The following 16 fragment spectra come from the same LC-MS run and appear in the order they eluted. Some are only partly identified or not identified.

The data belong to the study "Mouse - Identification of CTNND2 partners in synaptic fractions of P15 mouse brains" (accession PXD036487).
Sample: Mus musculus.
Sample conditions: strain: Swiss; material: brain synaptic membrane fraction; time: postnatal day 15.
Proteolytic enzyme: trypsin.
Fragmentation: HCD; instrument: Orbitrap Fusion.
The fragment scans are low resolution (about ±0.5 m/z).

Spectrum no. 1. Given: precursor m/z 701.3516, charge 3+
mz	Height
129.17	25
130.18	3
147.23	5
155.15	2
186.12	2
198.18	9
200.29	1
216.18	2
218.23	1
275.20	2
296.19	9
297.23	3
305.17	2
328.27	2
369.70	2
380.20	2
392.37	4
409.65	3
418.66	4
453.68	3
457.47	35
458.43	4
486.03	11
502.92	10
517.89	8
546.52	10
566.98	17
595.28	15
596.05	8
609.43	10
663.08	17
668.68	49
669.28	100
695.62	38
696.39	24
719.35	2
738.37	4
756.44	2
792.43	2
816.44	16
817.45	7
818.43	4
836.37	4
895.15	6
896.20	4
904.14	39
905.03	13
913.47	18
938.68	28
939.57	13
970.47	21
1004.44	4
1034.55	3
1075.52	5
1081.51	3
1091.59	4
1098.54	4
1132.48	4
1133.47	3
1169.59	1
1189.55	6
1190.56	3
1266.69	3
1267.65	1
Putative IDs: unidentified
Precursor neutral mass: 2101.033 Da

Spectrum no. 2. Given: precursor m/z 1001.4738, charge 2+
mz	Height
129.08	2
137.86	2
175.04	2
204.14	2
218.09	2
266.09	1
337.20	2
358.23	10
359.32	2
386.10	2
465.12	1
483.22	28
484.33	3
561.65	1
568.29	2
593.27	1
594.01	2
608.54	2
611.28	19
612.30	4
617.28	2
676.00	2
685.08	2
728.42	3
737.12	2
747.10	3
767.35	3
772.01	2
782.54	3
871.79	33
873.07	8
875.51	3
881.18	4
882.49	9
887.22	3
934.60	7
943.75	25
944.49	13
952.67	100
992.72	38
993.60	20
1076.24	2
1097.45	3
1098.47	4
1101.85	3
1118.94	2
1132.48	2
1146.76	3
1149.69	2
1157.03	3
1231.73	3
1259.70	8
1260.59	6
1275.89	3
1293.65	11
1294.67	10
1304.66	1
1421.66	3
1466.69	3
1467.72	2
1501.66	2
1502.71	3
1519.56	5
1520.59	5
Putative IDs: {"NSRPSS[+79.9663]PVNTPSSQPPAAK": "uncertain", "NSRPSSPVNT[+79.9663]PSSQPPAAK": "outside chance", "NSRPS[+79.9663]SPVNTPSSQPPAAK": "outside chance"}
Precursor neutral mass: 2000.933 Da
Peak annotations for the leading candidate: 129.08 = y1-H2O, 218.09 = y2, 358.23 = b3, 359.32 = b3 M+1, 386.10 = y4, 483.22 = y5, 484.33 = y5 M+1, 593.27 = y6-H2O, 611.28 = y6 or b6-H3PO4, 767.35 = y8-H2O, 882.49 = y9, 887.22 = b8-H2O, 944.49 = y18^2, 952.67 = parent-H3PO4^2, 992.72 = parent-H2O^2, 1097.45 = y11, 1293.65 = y13, 1294.67 = y13 M+1, 1421.66 = b14-H3PO4, 1501.66 = b14-H2O, 1502.71 = b14-NH3, 1519.56 = b14, 1520.59 = b14 M+1

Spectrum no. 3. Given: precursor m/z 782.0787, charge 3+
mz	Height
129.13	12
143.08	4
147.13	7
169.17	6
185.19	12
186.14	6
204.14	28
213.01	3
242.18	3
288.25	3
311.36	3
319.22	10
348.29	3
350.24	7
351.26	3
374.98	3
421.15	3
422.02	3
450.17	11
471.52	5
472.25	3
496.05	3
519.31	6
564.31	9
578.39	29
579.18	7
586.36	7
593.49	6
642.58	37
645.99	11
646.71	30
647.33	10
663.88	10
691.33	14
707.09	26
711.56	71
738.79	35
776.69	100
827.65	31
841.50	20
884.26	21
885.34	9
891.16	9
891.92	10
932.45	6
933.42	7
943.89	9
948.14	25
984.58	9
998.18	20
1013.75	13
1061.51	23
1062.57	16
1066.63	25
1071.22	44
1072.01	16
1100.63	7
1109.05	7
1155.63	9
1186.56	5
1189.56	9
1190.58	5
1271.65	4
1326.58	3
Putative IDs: {"LVHSRPLSQHQEQILQMN[+0.9840]GK": "secure"}
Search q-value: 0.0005 | Precursor neutral mass: 2343.214 Da | Stretches of unproven order: L1-V2, S4-R5, P6-Q9, Q13-I14
Peak annotations: 129.13 = y1-H2O, 147.13 = y1, 185.19 = a2, 204.14 = y2, 213.01 = b2, 319.22 = y3, 350.24 = b3, 450.17 = y4, 578.39 = b10^2 or y5, 586.36 = y10-H2O^2, 593.49 = b5, 642.58 = b11^2, 663.88 = y11^2, 691.33 = y6, 707.09 = b12^2, 711.56 = y18^3, 827.65 = b14^2, 884.26 = b15^2, 932.45 = y8, 948.14 = b16^2, 998.18 = y17^2, 1013.75 = b17^2, 1061.51 = y9, 1062.57 = y9 M+1, 1066.63 = y18^2, 1071.22 = b18^2, 1155.63 = b10, 1189.56 = y10, 1190.58 = y10 M+1, 1326.58 = y11

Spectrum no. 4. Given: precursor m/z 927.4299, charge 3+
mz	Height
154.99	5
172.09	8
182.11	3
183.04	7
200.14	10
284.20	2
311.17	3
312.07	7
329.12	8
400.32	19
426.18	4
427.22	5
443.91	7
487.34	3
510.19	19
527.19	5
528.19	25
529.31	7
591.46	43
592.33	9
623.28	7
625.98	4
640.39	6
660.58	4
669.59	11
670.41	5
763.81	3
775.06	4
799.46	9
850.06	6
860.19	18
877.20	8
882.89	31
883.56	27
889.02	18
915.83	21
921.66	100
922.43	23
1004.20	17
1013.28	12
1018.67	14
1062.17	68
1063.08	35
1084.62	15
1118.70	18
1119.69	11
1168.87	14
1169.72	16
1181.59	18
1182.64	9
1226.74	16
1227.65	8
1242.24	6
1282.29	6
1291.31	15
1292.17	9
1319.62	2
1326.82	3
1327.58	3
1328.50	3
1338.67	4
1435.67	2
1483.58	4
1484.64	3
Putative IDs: {"QAEDTISNASSQLSS[+79.9663]PPTSPQSSPRK": "probable", "QAEDTISNASSQLS[+79.9663]SPPTSPQSSPRK": "outside chance"}
Precursor neutral mass: 2779.268 Da | Stretches of unproven order: N8-S10, S11-Q12, S14-S15, P17-S19, P20-S22, P24-K26
Peak annotations for the leading candidate: 172.09 = a2, 182.11 = b2-H2O, 183.04 = b2-NH3, 200.14 = b2, 311.17 = b3-H2O, 312.07 = b3-NH3, 329.12 = b3, 400.32 = y3, 426.18 = b4-H2O, 427.22 = b4-NH3, 487.34 = y4, 528.19 = b5-NH3, 529.31 = b5-NH3 M+1, 591.46 = y11^2, 625.98 = y12-H3PO4^2, 640.39 = b6-H2O, 669.59 = y13-H3PO4^2, 775.06 = y14^2, 799.46 = y7, 877.20 = y17-H3PO4^2, 882.89 = y16^2, 921.66 = parent-H2O^3, 1013.28 = y20-H3PO4^2, 1018.67 = y19^2, 1062.17 = y20^2, 1084.62 = y10, 1118.70 = y21^2, 1168.87 = y22^2, 1181.59 = y11, 1182.64 = y11 M+1, 1226.74 = y23^2, 1242.24 = y24-H3PO4^2, 1282.29 = y24-H2O^2, 1291.31 = y24^2, 1326.82 = y25^2, 1435.67 = y13

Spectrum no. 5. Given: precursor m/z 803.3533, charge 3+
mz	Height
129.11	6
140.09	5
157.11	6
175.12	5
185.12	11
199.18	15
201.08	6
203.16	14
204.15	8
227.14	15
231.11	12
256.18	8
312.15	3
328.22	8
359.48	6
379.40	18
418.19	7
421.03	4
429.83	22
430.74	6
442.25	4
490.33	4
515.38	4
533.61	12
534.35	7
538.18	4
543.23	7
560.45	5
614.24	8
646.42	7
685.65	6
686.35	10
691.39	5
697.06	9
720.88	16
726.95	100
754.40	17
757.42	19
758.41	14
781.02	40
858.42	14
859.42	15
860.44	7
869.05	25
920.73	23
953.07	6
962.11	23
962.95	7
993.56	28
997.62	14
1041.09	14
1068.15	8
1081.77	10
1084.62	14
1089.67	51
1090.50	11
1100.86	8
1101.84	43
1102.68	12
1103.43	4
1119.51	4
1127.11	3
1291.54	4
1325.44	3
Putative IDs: {"TEPSAWTQDTGDTNAN[+0.9840]GKDWGR": "probable", "TEPSAWTQDTGDTN[+0.9840]ANGKDWGR": "outside chance"}
Precursor neutral mass: 2407.038 Da | Stretches of unproven order: T1-E2, T7-Q8, G11-D12, T13-D19, W20-G21
Peak annotations for the leading candidate: 157.11 = y1-H2O, 175.12 = y1, 203.16 = a2, 231.11 = b2, 328.22 = b3, 418.19 = y3, 515.38 = y4-H2O, 560.45 = y10^2, 646.42 = y12^2, 697.06 = y13^2, 726.95 = y20^3, 754.40 = y14^2, 869.05 = y16^2, 953.07 = y17-H2O^2, 962.11 = y17^2, 997.62 = y18^2, 1041.09 = y19^2, 1089.67 = y20^2, 1119.51 = y10, 1291.54 = y12

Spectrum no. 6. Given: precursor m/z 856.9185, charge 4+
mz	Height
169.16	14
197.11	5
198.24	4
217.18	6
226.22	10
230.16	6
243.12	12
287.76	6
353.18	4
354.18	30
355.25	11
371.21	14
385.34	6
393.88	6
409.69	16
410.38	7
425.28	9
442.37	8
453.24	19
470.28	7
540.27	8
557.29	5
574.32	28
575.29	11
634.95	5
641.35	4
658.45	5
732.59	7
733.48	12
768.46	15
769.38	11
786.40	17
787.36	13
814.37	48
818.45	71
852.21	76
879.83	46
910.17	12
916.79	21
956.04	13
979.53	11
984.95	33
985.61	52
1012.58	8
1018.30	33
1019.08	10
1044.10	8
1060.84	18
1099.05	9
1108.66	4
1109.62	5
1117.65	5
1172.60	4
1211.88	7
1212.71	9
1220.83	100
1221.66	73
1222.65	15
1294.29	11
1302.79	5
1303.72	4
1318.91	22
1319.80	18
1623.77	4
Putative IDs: {"QNQVSTQPVPQEPSRKDYETYQPFPNSTR as its M+3 isotope": "probable", "QNQVSTQPVPQEPSRKDYETYQ[+0.9840]PFPNSTR as its M+2 isotope": "outside chance"}
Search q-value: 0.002 | Precursor neutral mass: 3423.645 Da (M+3 peak) | Stretches of unproven order: Q1-N2, P8-V9, P10-T20, Y21-Q22, P23-F24, P25-R29
Peak annotations for the leading candidate: 226.22 = b2-NH3, 243.12 = b2, 287.76 = y5^2, 353.18 = b3-H2O, 354.18 = b3-NH3, 371.21 = b3, 393.88 = b7^2, 409.69 = y7^2, 442.37 = b8^2 or a4, 453.24 = b4-NH3, 470.28 = b4, 574.32 = y5, 575.29 = y5 M+1, 641.35 = b6-NH3, 658.45 = b6, 768.46 = b7-H2O, 786.40 = b7, 814.37 = y20^3, 818.45 = y7, 879.83 = y22^3, 956.04 = y24^3, 984.95 = y25^3, 1018.30 = y26^3, 1060.84 = y27^3, 1109.62 = y9, 1220.83 = y20^2, 1302.79 = b22^2, 1318.91 = y22^2

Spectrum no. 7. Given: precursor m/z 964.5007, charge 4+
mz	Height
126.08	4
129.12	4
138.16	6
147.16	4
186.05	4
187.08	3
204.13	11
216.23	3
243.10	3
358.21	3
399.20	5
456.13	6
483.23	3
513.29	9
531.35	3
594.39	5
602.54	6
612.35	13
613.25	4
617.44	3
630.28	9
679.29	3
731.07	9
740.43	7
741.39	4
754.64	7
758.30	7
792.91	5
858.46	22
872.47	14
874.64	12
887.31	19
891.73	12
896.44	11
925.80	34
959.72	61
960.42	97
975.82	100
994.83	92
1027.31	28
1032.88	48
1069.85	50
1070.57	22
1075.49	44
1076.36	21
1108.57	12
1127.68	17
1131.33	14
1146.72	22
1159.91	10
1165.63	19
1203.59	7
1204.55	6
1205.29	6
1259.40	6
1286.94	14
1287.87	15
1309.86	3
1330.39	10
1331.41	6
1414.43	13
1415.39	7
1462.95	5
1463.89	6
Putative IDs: {"AGSGSGGGVQNGPPASPTLAHEAAPLPSGRPRPTTNLFTK as its M+2 isotope": "probable"}
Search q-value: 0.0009 | Precursor neutral mass: 3853.974 Da (M+2 peak) | Stretches of unproven order: A1-S3, G4-S5, P14-A15, P17-L19, H21-T39
Peak annotations: 147.16 = y1, 216.23 = b3, 399.20 = b6-H2O, 456.13 = b7-H2O, 513.29 = b8-H2O, 531.35 = b8, 612.35 = b9-H2O, 613.25 = b9-H2O M+1, 630.28 = b9, 731.07 = y20^3, 754.64 = y21^3, 758.30 = b10, 858.46 = y24^3, 872.47 = b11, 887.31 = y25^3, 891.73 = y16^2 or b21-H2O^2, 959.72 = parent-H2O^4, 975.82 = y28^3, 994.83 = y29^3, 1032.88 = y30^3, 1075.49 = y31^3, 1108.57 = y32^3, 1127.68 = y33^3, 1131.33 = y21^2, 1146.72 = y34^3, 1165.63 = y35^3, 1286.94 = y24^2, 1330.39 = y25^2, 1414.43 = y27^2, 1462.95 = y28^2

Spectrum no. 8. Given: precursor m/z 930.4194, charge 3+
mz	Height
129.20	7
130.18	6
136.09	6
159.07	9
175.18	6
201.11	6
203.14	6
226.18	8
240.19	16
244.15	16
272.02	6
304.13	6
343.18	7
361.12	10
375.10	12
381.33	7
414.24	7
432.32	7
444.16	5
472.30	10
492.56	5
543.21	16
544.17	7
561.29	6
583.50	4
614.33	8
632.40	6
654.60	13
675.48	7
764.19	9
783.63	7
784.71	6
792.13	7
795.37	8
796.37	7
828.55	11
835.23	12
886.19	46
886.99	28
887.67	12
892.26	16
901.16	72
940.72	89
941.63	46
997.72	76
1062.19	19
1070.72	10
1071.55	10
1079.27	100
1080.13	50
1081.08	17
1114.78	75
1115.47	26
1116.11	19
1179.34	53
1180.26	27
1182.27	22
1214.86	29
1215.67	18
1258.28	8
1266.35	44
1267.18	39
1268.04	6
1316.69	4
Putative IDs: {"ASVCAEAYNPDEEEDDAESRIIHPK as its M+1 isotope": "secure"}
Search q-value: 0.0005 | Precursor neutral mass: 2788.236 Da (M+1 peak) | Stretches of unproven order: A1-S2, P10-D15, D16-R20, P24-K25
Peak annotations: 129.20 = y1-H2O, 136.09 = Imm-Y, 159.07 = b2, 226.18 = y2-H2O, 240.19 = b3-H2O, 244.15 = y2, 304.13 = y5^2, 343.18 = b4-H2O, 361.12 = b4, 381.33 = y3, 414.24 = b5-H2O, 432.32 = b5, 543.21 = b6-H2O, 544.17 = b6-H2O M+1, 561.29 = b6, 583.50 = y10^2, 614.33 = b7-H2O, 632.40 = b7, 795.37 = b8, 892.26 = y15^2 or b9-NH3, 940.72 = y16^2, 997.72 = y17^2, 1079.27 = y18^2, 1114.78 = y19^2, 1179.34 = y20^2, 1214.86 = y21^2, 1266.35 = y22^2

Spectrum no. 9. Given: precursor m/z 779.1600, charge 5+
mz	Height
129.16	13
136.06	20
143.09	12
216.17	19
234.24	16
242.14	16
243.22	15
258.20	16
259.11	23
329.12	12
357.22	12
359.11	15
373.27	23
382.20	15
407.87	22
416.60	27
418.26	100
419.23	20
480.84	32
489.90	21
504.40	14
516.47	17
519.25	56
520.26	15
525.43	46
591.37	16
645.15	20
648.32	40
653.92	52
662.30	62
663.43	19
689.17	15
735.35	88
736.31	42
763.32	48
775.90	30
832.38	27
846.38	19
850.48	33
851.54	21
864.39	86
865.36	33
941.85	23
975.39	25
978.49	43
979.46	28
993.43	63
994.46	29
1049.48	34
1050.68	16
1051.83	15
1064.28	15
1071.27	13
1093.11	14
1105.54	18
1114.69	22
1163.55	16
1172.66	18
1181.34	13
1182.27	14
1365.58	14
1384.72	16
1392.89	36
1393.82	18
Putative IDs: {"RVTFSATSQAQELQDPSQHSYYDSGLEESETPSSK as its M+2 isotope": "secure"}
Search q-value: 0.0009 | Precursor neutral mass: 3890.764 Da (M+2 peak) | Stretches of unproven order: R1-T3, Q11-E12, L13-D15, P16-Y22, D23-S24, P32-S33, S34-K35
Peak annotations: 136.06 = Imm-Y, 216.17 = y2-H2O, 234.24 = y2, 357.22 = b3, 382.20 = b7^2, 418.26 = y4, 419.23 = y4 M+1, 489.90 = b9^2, 504.40 = b4, 519.25 = y5, 520.26 = y5 M+1, 525.43 = b10^2, 591.37 = b5, 648.32 = y6, 653.92 = b12^2, 662.30 = b6, 663.43 = b6 M+1, 735.35 = y7, 736.31 = y7 M+1, 763.32 = b7, 832.38 = b8-H2O or b15^2, 846.38 = y8-H2O or y15^2, 850.48 = b8, 851.54 = b8 M+1, 864.39 = y8, 865.36 = y8 M+1, 975.39 = y9-H2O, 978.49 = b9, 979.46 = b9 M+1, 993.43 = y9, 994.46 = y9 M+1, 1049.48 = b10, 1050.68 = b10 M+1, 1105.54 = y20-H2O^2, 1114.69 = y20^2, 1163.55 = y11, 1365.58 = y13, 1392.89 = b25^2

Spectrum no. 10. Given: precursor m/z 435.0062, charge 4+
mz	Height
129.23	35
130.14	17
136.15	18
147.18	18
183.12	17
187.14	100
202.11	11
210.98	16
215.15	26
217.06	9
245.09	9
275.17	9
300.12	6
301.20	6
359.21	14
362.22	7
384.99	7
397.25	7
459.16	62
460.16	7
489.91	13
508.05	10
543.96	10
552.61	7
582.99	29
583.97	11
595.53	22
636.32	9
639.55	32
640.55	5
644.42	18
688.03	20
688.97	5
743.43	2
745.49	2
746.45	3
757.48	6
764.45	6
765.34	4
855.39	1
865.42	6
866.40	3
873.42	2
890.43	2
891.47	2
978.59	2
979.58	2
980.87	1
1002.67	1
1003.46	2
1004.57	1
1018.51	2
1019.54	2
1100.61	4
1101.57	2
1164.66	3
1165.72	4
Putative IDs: {"TIFPLGELTKDFVKK as its M+1 isotope": "secure"}
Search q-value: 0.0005 | Precursor neutral mass: 1735.996 Da (M+1 peak) | Stretches of unproven order: T1-I2, G6-E7, D11-V13
Peak annotations: 147.18 = y1, 187.14 = a2, 215.15 = b2, 275.17 = y2, 362.22 = b3, 459.16 = b4 or y12^3, 489.91 = y8^2, 508.05 = y13^3, 582.99 = y10^2, 636.32 = y5, 639.55 = y11^2, 688.03 = y12^2, 746.45 = y6-H2O, 764.45 = y6, 765.34 = y6 M+1, 865.42 = y7, 866.40 = y7 M+1, 978.59 = y8, 1100.61 = b10, 1101.57 = b10 M+1, 1164.66 = y10

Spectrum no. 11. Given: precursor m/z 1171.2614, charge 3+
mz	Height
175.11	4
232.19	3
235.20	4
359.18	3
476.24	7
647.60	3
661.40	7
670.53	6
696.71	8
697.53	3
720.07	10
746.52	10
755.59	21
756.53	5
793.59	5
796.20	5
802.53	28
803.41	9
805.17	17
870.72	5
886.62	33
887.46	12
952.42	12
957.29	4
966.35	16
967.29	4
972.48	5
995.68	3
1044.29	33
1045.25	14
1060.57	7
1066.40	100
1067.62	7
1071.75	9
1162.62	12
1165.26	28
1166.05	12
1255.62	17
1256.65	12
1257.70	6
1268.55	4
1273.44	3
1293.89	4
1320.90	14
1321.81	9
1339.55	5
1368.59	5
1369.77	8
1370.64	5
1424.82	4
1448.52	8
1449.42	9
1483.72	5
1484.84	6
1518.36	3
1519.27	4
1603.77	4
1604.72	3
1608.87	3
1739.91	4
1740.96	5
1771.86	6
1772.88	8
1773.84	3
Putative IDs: {"TVDPSDSRVPLTAVAVMPAPHTSITMASSDSTLR as its M+1 isotope": "probable"}
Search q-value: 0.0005 | Precursor neutral mass: 3510.762 Da (M+1 peak) | Stretches of unproven order: T1-D6, S7-V9, P10-A13, P18-A19, P20-H21, T22-D30, S31-L33
Peak annotations: 175.11 = y1, 476.24 = y4, 670.53 = b13^2, 720.07 = b14^2, 746.52 = b15-H2O^2, 755.59 = b15^2, 802.53 = y15^2, 805.17 = b16^2, 870.72 = b17^2, 886.62 = y17^2, 952.42 = y18^2, 957.29 = b9, 966.35 = y28^3, 1071.75 = b21^2, 1165.26 = parent-H2O^3, 1339.55 = b13, 1369.77 = y13, 1370.64 = y13 M+1, 1448.52 = y28^2, 1518.36 = b30^2, 1603.77 = y15, 1604.72 = y15 M+1, 1608.87 = b16, 1739.91 = b17, 1740.96 = b17 M+1, 1771.86 = y17, 1772.88 = y17 M+1

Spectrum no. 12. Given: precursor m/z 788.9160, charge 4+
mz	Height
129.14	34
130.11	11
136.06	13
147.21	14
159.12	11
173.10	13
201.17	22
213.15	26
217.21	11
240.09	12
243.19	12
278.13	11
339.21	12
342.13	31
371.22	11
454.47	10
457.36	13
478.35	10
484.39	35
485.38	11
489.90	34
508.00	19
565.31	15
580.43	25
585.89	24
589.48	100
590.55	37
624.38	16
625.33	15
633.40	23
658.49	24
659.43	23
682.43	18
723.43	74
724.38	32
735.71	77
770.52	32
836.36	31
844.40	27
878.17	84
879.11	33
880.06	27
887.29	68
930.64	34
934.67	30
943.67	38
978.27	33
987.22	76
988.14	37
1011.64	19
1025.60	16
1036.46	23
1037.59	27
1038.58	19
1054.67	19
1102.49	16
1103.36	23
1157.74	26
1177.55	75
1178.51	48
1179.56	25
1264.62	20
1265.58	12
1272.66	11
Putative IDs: {"LEKIPIERESELTFSLSPDELGTSSIMK as its M+3 isotope": "secure"}
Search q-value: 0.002 | Precursor neutral mass: 3151.635 Da (M+3 peak) | Stretches of unproven order: L1-E2, P5-S10, E11-S15, P18-E20, G22-T23, S25-I26
Peak annotations: 129.14 = y1-H2O, 147.21 = y1, 243.19 = b2, 278.13 = y2, 371.22 = b3, 478.35 = y4, 484.39 = b4, 485.38 = b4 M+1, 565.31 = y5, 589.48 = y11^2, 658.49 = b17^3, 723.43 = y7, 724.38 = y7 M+1, 836.36 = y8, 878.17 = b15-H2O^2, 887.29 = b15^2, 934.67 = b16-H2O^2, 943.67 = b16^2, 978.27 = y18^2, 987.22 = b17^2, 1157.74 = b20^2, 1177.55 = y11, 1178.51 = y11 M+1, 1264.62 = y12, 1265.58 = y12 M+1

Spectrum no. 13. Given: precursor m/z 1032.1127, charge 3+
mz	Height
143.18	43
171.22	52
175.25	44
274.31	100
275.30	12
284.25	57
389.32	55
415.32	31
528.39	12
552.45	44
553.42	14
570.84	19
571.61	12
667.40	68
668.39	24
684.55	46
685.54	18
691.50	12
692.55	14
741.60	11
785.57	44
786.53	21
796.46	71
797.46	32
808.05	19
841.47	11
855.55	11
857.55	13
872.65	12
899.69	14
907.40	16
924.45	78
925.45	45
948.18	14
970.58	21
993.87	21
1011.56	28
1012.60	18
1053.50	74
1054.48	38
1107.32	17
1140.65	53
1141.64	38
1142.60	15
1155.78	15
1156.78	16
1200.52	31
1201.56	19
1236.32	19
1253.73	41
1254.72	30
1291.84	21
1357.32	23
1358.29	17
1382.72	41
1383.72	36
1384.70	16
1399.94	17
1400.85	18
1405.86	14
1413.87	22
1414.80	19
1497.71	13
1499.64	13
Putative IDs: {"AVLMIRTPEELEDDS[+79.9663]DFEQEDYDVR": "probable"}
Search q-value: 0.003 | Precursor neutral mass: 3093.316 Da | Stretches of unproven order: A1-V2, D14-D16
Peak annotations: 143.18 = a2, 171.22 = b2, 175.25 = y1, 274.31 = y2, 284.25 = b3, 389.32 = y3, 415.32 = b4, 528.39 = b5, 552.45 = y4, 553.42 = y4 M+1, 570.84 = b10^2, 667.40 = y5, 668.39 = y5 M+1, 684.55 = b6, 685.54 = b6 M+1, 785.57 = b7, 786.53 = b7 M+1, 796.46 = y6, 797.46 = y6 M+1, 808.05 = y13-H3PO4^2, 841.47 = b15-H3PO4^2, 872.65 = y14-H3PO4^2, 907.40 = y7-NH3, 924.45 = y7, 925.45 = y7 M+1, 948.18 = b16^2, 1011.56 = b9, 1012.60 = b9 M+1, 1053.50 = y8, 1054.48 = y8 M+1, 1107.32 = y17^2, 1140.65 = b10, 1141.64 = b10 M+1, 1155.78 = y18^2, 1200.52 = y9, 1201.56 = y9 M+1, 1253.73 = b11, 1254.72 = b11 M+1, 1291.84 = y21-H3PO4^2, 1357.32 = y22-H3PO4^2, 1382.72 = b12, 1383.72 = b12 M+1, 1413.87 = y23-H3PO4^2, 1497.71 = b13, 1499.64 = y12-H3PO4

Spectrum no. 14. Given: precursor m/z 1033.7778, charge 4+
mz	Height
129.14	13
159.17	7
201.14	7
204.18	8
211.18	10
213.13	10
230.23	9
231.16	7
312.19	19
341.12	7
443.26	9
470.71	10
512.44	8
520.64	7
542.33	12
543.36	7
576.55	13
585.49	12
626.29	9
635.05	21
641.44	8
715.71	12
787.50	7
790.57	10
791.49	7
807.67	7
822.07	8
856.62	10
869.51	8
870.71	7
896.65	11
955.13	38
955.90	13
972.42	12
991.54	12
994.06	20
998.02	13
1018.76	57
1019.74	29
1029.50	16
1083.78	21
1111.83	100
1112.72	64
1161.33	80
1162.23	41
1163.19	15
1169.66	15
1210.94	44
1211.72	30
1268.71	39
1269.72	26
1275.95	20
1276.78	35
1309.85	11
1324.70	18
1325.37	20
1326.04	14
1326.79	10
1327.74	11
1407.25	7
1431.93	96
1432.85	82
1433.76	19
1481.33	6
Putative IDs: {"KTPAASLSLATQVPDVMVVGEPTLMGGEFGDEDERLITR as its M+2 isotope": "probable"}
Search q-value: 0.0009 | Precursor neutral mass: 4131.082 Da (M+2 peak) | Stretches of unproven order: K1-T2, P3-L9, T11-Q12, P14-V16, G20-E21, P22-D33, E34-R39
Peak annotations: 213.13 = b2-NH3, 230.23 = b2, 470.71 = b10^2, 585.49 = b12^2, 635.05 = b13^2, 787.50 = y6, 790.57 = b16^2, 807.67 = y22^3, 869.51 = b9, 955.13 = b19^2 or y26^3, 1018.76 = y18^2, 1111.83 = y20^2, 1161.33 = y21^2, 1169.66 = b12, 1210.94 = y22^2, 1268.71 = b13, 1269.72 = b13 M+1, 1275.95 = y23^2, 1326.04 = y24^2 or b27^2, 1431.93 = y26^2, 1481.33 = y27^2

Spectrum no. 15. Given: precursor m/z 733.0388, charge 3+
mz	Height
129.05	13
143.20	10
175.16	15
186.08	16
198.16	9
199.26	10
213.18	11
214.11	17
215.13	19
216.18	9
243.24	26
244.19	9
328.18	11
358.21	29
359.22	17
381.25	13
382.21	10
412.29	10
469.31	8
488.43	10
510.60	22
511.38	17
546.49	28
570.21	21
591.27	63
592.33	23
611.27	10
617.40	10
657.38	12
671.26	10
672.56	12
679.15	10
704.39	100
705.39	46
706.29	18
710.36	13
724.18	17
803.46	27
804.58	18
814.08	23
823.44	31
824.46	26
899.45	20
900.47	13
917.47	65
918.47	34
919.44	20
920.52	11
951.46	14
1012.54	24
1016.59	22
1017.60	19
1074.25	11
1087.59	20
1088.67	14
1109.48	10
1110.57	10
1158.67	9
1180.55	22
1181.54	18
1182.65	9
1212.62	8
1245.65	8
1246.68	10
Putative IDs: {"LEDPDPGVQSAAVNVICELAR as its M+1 isotope": "secure"}
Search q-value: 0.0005 | Precursor neutral mass: 2196.095 Da (M+1 peak) | Stretches of unproven order: L1-E2, P4-D5, P6-G7, L19-A20
Peak annotations: 175.16 = y1, 215.13 = a2, 243.24 = b2, 358.21 = b3, 359.22 = y3, 488.43 = y4, 546.49 = b11-H2O^2, 570.21 = b5, 591.27 = y5, 592.33 = y5 M+1, 704.39 = y6, 705.39 = y6 M+1, 724.18 = b7, 803.46 = y7, 804.58 = y7 M+1, 814.08 = y16^2, 823.44 = b8, 899.45 = y8-H2O, 917.47 = y8, 918.47 = y8 M+1, 951.46 = b9, 1016.59 = y9, 1087.59 = y10, 1088.67 = y10 M+1, 1109.48 = b11, 1158.67 = y11, 1180.55 = b12, 1181.54 = b12 M+1, 1245.65 = y12

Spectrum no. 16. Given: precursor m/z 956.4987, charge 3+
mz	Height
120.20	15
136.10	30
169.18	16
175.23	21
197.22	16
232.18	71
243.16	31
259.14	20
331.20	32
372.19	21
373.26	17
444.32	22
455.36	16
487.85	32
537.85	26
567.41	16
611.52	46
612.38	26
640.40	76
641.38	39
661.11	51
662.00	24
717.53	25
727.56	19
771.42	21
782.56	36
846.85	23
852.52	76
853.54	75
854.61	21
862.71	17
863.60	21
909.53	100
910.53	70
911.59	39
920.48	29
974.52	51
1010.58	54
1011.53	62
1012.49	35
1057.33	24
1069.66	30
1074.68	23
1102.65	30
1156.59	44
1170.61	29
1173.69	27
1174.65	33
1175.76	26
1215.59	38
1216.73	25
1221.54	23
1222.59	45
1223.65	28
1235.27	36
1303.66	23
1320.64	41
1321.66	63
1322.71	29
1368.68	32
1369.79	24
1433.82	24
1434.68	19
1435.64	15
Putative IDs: {"RGWVWNQFFVIEEYTGPDPVLVGR as its M+3 isotope": "probable"}
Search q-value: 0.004 | Precursor neutral mass: 2866.474 Da (M+3 peak) | Stretches of unproven order: R1-F8, P17-D18, P19-V20
Peak annotations: 120.20 = Imm-F, 136.10 = Imm-Y, 175.23 = y1, 232.18 = y2, 331.20 = y3, 372.19 = a3, 444.32 = y4, 455.36 = y9^2 or b7-H2O^2, 537.85 = b8^2, 611.52 = b9^2, 640.40 = y6, 641.38 = y6 M+1, 661.11 = b10^2, 717.53 = b11^2, 771.42 = a6, 846.85 = b13^2, 852.52 = y8, 909.53 = y9, 910.53 = y9 M+1, 1010.58 = y10, 1074.68 = b8, 1156.59 = y11-NH3, 1173.69 = y11, 1221.54 = b9, 1303.66 = b10-NH3, 1320.64 = b10, 1433.82 = b11, 1434.68 = b11 M+1